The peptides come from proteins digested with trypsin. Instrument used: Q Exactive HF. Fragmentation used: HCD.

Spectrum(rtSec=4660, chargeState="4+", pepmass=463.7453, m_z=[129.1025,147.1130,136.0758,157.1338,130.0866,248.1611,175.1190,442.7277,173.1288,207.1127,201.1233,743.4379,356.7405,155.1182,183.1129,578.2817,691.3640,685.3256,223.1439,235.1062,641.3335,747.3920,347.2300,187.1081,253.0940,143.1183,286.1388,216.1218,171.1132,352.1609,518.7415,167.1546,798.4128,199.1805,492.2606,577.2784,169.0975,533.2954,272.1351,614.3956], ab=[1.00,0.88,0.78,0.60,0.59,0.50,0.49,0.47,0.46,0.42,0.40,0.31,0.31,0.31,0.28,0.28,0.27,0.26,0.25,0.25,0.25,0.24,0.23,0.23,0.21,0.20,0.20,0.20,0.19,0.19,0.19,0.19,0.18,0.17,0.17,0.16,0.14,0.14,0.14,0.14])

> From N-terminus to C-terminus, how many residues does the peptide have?
Peptide length = 17 residues.

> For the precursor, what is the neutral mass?
The expression (m/z − 1.00728) × 4 evaluates to 1850.952 Da.

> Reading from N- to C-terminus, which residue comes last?
Lysine, K.

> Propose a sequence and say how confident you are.
AIRDQGIDVHDVADVTK (confidence 99%)

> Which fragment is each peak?
129.10 y(1)-H2O, 130.09 y(1)-NH3, 147.11 y(1), 157.13 a(2), 248.16 y(2), 286.14 int(GID), 347.23 y(3), 352.16 int(DVH), 442.73 y(8)++, 492.26 y(9)++, 533.30 y(5), 641.33 b(6), 747.39 y(7)